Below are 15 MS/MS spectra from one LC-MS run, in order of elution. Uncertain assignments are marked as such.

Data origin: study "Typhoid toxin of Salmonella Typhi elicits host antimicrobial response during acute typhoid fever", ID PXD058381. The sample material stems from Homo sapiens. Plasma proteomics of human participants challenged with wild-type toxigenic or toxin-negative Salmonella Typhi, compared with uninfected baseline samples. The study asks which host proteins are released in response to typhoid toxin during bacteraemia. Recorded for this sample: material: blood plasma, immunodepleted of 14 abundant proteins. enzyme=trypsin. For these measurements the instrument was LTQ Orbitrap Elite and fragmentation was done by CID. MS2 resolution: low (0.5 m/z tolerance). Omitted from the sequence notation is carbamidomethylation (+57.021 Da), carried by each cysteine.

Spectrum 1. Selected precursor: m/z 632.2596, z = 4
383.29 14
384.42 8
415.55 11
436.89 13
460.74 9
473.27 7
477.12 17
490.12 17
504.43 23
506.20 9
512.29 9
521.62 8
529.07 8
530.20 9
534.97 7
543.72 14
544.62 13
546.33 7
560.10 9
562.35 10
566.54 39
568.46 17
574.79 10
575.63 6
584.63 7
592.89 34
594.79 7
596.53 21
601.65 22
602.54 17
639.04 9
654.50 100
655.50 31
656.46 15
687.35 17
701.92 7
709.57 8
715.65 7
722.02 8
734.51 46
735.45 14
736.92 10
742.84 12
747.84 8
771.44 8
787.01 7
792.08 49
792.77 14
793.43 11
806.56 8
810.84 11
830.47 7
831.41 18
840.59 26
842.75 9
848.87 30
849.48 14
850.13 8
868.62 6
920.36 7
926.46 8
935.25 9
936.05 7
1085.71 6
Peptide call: RLLCN[+0.9840]GDNDCGDQSDEANCRR (90%)
Calculated monoisotopic mass: 2525.0078 Da
Peak labels:
| m/z | ion |
|---|---|
| 920.36 | y7+ |
| 460.74 | y7++ |
| 504.43 | y8++ +S |
| 568.46 | y9++ +Q |
| 654.50 | y11++ +GD |
| 734.51 | y12++ +C |
| 490.12 | y12+++ |
| 792.08 | y13++ +D |
| 848.87 | y14++ +N |
| 566.54 | y14+++ |
| 935.25 | y16++ +GD |
| 383.29 | b3+ +RLL |
| 830.47 | b7+ |
| 530.20 | b9++ +ND |
| 639.04 | b11++ +CG |
| 687.35 | b12-H2O++ or a6+ |

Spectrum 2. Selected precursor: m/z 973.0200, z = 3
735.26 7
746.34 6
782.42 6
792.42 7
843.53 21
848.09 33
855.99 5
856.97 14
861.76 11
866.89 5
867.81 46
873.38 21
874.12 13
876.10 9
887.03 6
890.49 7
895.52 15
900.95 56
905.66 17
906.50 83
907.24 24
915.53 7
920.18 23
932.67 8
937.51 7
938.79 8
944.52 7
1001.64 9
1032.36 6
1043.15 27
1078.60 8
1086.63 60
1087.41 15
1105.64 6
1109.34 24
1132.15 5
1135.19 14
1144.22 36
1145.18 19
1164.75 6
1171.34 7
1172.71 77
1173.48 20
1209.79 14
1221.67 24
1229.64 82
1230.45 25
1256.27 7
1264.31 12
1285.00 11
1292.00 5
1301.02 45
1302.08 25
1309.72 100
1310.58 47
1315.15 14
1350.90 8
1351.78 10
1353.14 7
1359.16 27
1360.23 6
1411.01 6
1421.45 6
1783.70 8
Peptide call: SLVCNGDSDCD[-18.0106]EDSADEDRCEDSER (45%) / SLVCNGDSD[-18.0106]CDEDSADEDRCEDSER (15%) / SLVCNGDSDCDE[-18.0106]DSADEDRCEDSER (10%) / SLVCNGDSDCDED[-18.0106]SADEDRCEDSER (5%)
The fragments leave the site open.
Peak labels (first sequence):
| m/z | ion |
|---|---|
| 735.26 | y12++ |
| 792.42 | y13++ +D |
| 856.97 | y14++ +E |
| 905.66 | y15++ +D[-18.0106] |
| 1043.15 | y17++ +DC |
| 1086.63 | y18++ +S |
| 1144.22 | y19++ +D |
| 1172.71 | y20++ +G |
| 1229.64 | y21++ +N |
| 1309.72 | y22++ +C |
| 873.38 | y22+++ |
| 1359.16 | y23++ +V |
| 906.50 | y23+++ |
| 746.34 | b7+ |
| 861.76 | b16++ |
| 1264.31 | b22++ |

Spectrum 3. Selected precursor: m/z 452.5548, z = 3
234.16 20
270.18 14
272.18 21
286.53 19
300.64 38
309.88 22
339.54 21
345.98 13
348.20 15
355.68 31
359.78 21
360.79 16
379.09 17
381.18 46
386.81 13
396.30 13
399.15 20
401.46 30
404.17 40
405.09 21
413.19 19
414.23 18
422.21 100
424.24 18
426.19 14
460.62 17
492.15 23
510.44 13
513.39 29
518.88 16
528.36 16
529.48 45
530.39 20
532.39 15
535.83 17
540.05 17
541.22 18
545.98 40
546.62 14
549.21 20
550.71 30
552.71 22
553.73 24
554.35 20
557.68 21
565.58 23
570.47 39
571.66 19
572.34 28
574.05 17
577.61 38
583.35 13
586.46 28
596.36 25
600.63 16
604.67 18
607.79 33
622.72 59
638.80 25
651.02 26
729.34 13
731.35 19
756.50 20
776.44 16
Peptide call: unidentified

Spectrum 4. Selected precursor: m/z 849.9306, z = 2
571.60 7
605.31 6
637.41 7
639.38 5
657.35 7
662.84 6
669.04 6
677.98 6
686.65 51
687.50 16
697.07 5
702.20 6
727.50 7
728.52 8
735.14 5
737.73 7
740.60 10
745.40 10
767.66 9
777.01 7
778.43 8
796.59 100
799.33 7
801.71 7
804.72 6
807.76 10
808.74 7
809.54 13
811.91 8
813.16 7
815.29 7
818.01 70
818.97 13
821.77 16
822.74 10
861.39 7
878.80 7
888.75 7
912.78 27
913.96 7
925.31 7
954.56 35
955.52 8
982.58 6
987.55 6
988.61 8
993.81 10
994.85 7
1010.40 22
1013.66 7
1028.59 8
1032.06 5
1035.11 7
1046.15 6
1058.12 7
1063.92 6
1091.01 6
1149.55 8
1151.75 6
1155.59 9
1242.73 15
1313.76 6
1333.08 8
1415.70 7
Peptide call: no peptide assigned

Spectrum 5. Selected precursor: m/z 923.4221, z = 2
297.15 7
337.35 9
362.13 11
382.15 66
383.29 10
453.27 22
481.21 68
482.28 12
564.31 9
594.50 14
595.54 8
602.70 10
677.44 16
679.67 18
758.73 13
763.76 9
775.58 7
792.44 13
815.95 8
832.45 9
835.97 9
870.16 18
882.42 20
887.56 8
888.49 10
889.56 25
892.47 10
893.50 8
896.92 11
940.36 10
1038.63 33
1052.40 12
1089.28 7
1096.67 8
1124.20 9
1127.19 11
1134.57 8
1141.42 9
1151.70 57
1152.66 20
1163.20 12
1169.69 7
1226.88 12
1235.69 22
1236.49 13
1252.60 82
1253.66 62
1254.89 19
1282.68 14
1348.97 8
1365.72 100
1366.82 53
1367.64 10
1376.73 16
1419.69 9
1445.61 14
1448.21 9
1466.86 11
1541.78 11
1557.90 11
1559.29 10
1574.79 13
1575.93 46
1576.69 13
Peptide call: FD[-18.0106]HVITNMNNNYEPR (85%)
Calculated monoisotopic mass: 1844.8264 Da; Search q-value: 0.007
Peak labels:
| m/z | ion |
|---|---|
| 564.31 | y4+ |
| 792.44 | y6+ +NN |
| 1151.70 | y9+ +NMN |
| 1252.60 | y10+ +T |
| 1365.72 | y11+ +I |
| 382.15 | b3+ +FD[-18.0106]H |
| 481.21 | b4+ +V |
| 594.50 | b5+ +I |
| 940.36 | b8+ +TNM |
| 1282.68 | b11+ +NNN |
| 1445.61 | b12+ +Y |
| 1574.79 | b13+ +E |
| 775.58 | y6-NH3+ |
| 888.49 | y7-H2O+ |
| 1134.57 | y9-NH3+ |
| 677.44 | b6-H2O+ |
| 453.27 | a4+ |
| 383.29 | b3+ 13C |
| 482.28 | b4+ 13C |
| 1152.66 | y9+ 13C |
| 1253.66 | y10+ 13C |
| 1366.82 | y11+ 13C |

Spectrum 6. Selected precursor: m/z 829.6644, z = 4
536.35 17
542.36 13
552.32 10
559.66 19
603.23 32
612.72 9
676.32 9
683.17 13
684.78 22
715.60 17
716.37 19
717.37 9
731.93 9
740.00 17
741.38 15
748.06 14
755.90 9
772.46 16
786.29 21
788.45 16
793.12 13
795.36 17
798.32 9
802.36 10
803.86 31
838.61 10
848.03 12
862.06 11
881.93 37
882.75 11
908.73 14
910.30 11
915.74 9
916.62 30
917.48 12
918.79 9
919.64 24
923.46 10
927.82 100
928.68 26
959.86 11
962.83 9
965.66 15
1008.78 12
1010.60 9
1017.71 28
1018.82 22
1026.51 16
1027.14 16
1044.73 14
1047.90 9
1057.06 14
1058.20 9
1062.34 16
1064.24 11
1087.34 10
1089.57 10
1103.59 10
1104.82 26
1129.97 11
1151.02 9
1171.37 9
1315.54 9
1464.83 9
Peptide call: KGHVLFRPTVSQQQSCPTCSTSLLN[+0.9840]GHFK (95%)
Calculated monoisotopic mass: 3314.6289 Da
Peak labels:
| m/z | ion |
|---|---|
| 603.23 | y5+ |
| 716.37 | y6+ +L |
| 916.62 | y8+ +SL |
| 1017.71 | y9+ +T |
| 1104.82 | y10+ +S |
| 919.64 | y16++ |
| 1047.90 | y18++ +QQ |
| 838.61 | b7+ |
| 740.00 | b13++ |
| 803.86 | b14++ +Q |
| 927.82 | b16++ +SC |
| 717.37 | y6+ 13C |
| 917.48 | y8+ 13C |
| 1018.82 | y9+ 13C |

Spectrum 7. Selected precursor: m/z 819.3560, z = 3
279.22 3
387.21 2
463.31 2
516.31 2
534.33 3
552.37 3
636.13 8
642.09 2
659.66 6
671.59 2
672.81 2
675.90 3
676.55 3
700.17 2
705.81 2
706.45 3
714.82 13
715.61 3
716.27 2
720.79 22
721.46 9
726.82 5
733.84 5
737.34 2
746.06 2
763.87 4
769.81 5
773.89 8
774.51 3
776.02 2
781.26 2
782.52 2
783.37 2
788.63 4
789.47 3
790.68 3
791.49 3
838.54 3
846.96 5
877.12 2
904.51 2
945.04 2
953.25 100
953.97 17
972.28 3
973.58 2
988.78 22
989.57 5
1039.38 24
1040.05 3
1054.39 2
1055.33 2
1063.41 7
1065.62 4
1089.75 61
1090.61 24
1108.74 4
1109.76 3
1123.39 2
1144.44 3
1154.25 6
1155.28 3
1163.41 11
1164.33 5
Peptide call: MFTTAPDQVDKED[-18.0106]EDFQESNK (20%) / MFTTAPDQVDKEDED[-18.0106]FQESNK (20%) / MFTTAPDQVDKEDEDFQE[-18.0106]SNK (15%) / MFTTAPDQVDKEDE[-18.0106]DFQESNK (10%)
The fragments leave the site open.
Peak labels (first sequence):
| m/z | ion |
|---|---|
| 675.90 | y11++ |
| 846.96 | y14++ +QVD |
| 904.51 | y15++ +D |
| 953.25 | y16++ +P |
| 988.78 | y17++ +A |
| 1039.38 | y18++ +T |
| 1089.75 | y19++ +T |
| 1163.41 | y20++ +F |
| 279.22 | b2+ +MF |
| 552.37 | b5+ +TTA |
| 720.79 | y19-H2O+++ |
| 534.33 | b5-H2O+ |

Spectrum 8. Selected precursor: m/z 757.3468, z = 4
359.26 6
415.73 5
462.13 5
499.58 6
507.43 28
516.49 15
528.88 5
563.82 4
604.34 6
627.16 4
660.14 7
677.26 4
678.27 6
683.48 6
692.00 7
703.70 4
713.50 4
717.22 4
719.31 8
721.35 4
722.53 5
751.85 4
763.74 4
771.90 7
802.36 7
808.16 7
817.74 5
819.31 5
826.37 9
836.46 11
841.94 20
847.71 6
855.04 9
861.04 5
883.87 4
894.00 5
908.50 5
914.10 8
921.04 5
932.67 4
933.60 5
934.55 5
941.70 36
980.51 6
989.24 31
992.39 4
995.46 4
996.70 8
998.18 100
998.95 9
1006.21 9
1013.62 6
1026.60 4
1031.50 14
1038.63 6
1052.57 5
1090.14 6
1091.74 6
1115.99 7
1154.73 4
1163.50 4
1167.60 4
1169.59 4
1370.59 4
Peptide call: HLSQDTGSPSGMRPWEDLPSQDTGSPSR picked at isotope +1 (85%)
Calculated monoisotopic mass: 3024.3632 Da
Peak labels:
| m/z | ion |
|---|---|
| 359.26 | y3+ +PSR |
| 604.34 | y6+ +TGS |
| 719.31 | y7+ +D |
| 1031.50 | y10+ +PSQ |
| 516.49 | y10++ |
| 836.46 | y15++ |
| 826.37 | b8+ |
| 941.70 | b17++ |
| 998.18 | b18++ +L |
| 1090.14 | b20++ +PS |
| 841.94 | b23+++ +QDT |
| 507.43 | y10-H2O++ |
| 721.35 | b7-H2O+ |
| 989.24 | b18-H2O++ |
| 855.04 | b24-H2O+++ or b24-NH3+++ |

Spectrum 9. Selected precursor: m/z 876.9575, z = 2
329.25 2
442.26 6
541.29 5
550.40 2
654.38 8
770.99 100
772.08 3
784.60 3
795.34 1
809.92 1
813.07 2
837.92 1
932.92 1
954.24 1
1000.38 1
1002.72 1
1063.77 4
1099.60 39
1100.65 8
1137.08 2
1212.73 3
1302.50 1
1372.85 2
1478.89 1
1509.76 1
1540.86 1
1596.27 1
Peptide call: VIPACLPSPNYVVAD[-18.0106]R (35%)
Peak labels:
| m/z | ion |
|---|---|
| 442.26 | y4+ |
| 1099.60 | y10+ |
| 1372.85 | y12+ +CL |
| 770.99 | y14++ +PA |
| 654.38 | b6+ |
| 1100.65 | y10+ 13C |

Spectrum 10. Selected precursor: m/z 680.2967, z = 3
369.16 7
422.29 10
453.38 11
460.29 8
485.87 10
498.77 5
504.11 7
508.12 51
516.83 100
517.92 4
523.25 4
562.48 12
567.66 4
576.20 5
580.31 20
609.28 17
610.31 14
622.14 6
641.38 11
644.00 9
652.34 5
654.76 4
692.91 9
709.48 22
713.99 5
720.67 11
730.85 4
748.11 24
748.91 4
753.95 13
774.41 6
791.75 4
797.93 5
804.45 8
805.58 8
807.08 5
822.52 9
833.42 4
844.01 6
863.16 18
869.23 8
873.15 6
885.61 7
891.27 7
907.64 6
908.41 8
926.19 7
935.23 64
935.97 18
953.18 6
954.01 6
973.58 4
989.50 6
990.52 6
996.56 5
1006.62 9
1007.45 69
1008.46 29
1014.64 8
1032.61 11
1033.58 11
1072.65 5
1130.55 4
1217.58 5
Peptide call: CGPCFNN[+0.9840]GVPILEGTSCR (85%) / CGPCFN[+0.9840]NGVPILEGTSCR (10%)
The fragments leave the site open.
Calculated monoisotopic mass: 2037.8707 Da; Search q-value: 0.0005
Peak labels (first sequence):
| m/z | ion |
|---|---|
| 422.29 | y3+ +SCR |
| 523.25 | y4+ +T |
| 580.31 | y5+ +G |
| 822.52 | y7+ +LE |
| 1032.61 | y9+ +PI |
| 516.83 | y9++ |
| 652.34 | y12++ +N[+0.9840]GV |
| 863.16 | y15++ +CFN |
| 908.41 | b8+ |
| 1007.45 | b9+ +V |
| 1217.58 | b11+ +PI |
| 609.28 | b11++ |
| 804.45 | y7-H2O+ |
| 508.12 | y9-H2O++ |
| 833.42 | b7-H2O+ |
| 844.01 | b16-H2O++ |
| 709.48 | y13++ or y6+ |
| 1008.46 | b9+ 13C |

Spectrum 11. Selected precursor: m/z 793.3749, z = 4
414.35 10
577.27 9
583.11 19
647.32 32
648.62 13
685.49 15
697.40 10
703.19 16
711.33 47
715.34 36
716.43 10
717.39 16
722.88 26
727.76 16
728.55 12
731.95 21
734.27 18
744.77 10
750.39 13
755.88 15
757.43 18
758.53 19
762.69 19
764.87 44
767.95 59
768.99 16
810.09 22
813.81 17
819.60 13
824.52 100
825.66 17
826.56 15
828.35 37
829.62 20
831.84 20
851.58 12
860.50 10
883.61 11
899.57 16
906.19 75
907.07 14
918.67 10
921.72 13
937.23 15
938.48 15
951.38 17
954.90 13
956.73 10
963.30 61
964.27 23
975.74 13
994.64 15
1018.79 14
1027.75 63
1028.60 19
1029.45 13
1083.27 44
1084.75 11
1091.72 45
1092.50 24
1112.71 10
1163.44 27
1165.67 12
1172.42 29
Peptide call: DGEKVSVLCQENYLIQEGEEITCKDGR picked at isotope +1 (85%)
Calculated monoisotopic mass: 3168.4703 Da
Peak labels:
| m/z | ion |
|---|---|
| 647.32 | y11++ |
| 711.33 | y12++ +Q |
| 767.95 | y13++ +I |
| 824.52 | y14++ +L |
| 906.19 | y15++ +Y |
| 963.30 | y16++ +N |
| 1027.75 | y17++ +E |
| 1091.72 | y18++ +Q |
| 715.34 | b7+ |
| 828.35 | b8+ +L |
| 697.40 | b7-H2O+ |
| 716.43 | b7+ 13C |

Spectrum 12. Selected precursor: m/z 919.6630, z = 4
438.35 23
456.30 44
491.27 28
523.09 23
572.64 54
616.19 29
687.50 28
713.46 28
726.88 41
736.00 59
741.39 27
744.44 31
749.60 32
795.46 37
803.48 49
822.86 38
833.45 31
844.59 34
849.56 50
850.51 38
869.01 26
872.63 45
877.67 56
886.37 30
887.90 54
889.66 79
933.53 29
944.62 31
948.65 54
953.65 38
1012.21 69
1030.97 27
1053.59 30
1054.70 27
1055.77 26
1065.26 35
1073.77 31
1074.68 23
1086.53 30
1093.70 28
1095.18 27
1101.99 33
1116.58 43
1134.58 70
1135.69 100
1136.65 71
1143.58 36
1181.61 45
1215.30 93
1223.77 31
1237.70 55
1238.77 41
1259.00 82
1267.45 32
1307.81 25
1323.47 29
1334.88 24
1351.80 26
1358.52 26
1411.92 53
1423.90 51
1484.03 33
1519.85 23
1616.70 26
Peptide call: ADDKVYPGEQYTYMLLATEEQSPGEGD[-18.0106]GNCVTR (20%) / ADDKVYPGEQYTYMLLATEEQSPGEGDGNCVT[-18.0106]R (15%)
The fragments leave the site open.
Peak labels (first sequence):
| m/z | ion |
|---|---|
| 803.48 | y7+ |
| 1143.58 | y11+ |
| 616.19 | y12++ +S |
| 1358.52 | y13+ +Q |
| 744.44 | y14++ +E |
| 1616.70 | y15+ +E |
| 1073.77 | y20++ |
| 887.90 | b15++ |
| 944.62 | b16++ +L |
| 1030.97 | b18++ +AT |
| 1095.18 | b19++ +E |
| 1223.77 | b21++ +EQ |
| 1267.45 | b22++ +S |
| 886.37 | y17-NH3++ or y17-H2O++ |

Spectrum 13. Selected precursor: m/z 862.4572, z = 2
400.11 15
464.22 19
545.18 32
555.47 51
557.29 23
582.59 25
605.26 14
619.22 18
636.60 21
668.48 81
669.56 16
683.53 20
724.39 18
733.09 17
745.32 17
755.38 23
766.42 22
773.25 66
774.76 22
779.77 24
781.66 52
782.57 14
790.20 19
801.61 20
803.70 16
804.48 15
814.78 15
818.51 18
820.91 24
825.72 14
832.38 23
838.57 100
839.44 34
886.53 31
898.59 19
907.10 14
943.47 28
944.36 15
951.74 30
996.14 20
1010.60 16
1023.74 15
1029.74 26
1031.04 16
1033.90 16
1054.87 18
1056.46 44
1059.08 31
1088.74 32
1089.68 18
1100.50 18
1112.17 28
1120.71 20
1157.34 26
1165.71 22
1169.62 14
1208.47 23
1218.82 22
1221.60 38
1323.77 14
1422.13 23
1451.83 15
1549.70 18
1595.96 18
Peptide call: [+27.9949]-GEYEEHLGILGPIIR (80%)
Peak labels:
| m/z | ion |
|---|---|
| 555.47 | y5+ |
| 668.48 | y6+ +L |
| 781.66 | y7+ +I |
| 838.57 | y8+ +G |
| 951.74 | y9+ +L |
| 1088.74 | y10+ +H |
| 545.18 | y10++ |
| 773.25 | b6+ |
| 886.53 | b7+ +L |
| 943.47 | b8+ +G |
| 1056.46 | b9+ +I |
| 1169.62 | b10+ +L |
| 1323.77 | b12+ +GP |
| 1549.70 | b14+ +II |
| 745.32 | a6+ |
| 755.38 | b6-H2O+ or y13++ |
| 669.56 | y6+ 13C |
| 782.57 | y7+ 13C |
| 839.44 | y8+ 13C |
| 944.36 | b8+ 13C |
| 1089.68 | y10+ 13C |

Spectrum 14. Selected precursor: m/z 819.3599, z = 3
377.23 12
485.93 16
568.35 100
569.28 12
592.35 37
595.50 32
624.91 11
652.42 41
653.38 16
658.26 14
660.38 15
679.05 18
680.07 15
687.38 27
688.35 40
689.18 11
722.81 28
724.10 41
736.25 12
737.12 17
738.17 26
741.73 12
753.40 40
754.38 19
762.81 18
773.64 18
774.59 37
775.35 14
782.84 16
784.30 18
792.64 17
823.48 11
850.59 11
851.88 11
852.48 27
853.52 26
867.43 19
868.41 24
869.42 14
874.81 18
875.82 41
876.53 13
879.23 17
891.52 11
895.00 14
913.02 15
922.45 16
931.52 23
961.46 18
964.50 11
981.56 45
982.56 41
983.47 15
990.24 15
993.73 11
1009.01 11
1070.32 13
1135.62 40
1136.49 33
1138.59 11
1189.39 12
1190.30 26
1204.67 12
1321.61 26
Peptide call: no confident match

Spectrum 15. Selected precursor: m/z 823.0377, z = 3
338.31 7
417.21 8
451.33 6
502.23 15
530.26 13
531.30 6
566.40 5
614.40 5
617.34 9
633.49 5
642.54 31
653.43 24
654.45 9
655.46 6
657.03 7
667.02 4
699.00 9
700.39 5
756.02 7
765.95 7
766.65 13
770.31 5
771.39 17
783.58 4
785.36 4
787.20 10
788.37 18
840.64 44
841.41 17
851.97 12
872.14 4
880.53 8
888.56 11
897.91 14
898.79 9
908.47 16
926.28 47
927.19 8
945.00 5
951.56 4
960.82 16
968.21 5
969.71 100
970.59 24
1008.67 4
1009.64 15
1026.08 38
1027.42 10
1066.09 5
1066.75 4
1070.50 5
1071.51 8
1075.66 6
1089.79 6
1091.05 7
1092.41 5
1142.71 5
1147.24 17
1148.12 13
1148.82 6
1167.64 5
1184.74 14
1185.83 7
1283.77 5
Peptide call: DGFD[-18.0106]ISGNPWICDQNLSDLYR (50%) / D[-18.0106]GFDISGNPWICDQNLSDLYR (35%)
The fragments leave the site open.
Peak labels (first sequence):
| m/z | ion |
|---|---|
| 338.31 | y2+ +YR |
| 451.33 | y3+ +L |
| 566.40 | y4+ +D |
| 653.43 | y5+ +S |
| 766.65 | y6+ +L |
| 880.53 | y7+ +N |
| 1008.67 | y8+ +Q |
| 1283.77 | y10+ +CD |
| 642.54 | y10++ |
| 699.00 | y11++ +I |
| 840.64 | y13++ +PW |
| 897.91 | y14++ +N |
| 926.28 | y15++ +G |
| 969.71 | y16++ +S |
| 1026.08 | y17++ +I |
| 417.21 | b4+ |
| 530.26 | b5+ +I |
| 617.34 | b6+ +S |
| 788.37 | b8+ +GN |
| 1071.51 | b10+ +PW |
| 1184.74 | b11+ +I |
| 951.56 | b17++ |
| 1147.24 | b20++ +DLY |
| 888.56 | y14-H2O++ |
| 770.31 | b8-H2O+ |
| 771.39 | b8-NH3+ |
| 785.36 | b14-H2O++ |
| 654.45 | y5+ 13C |
| 1185.83 | b11+ 13C |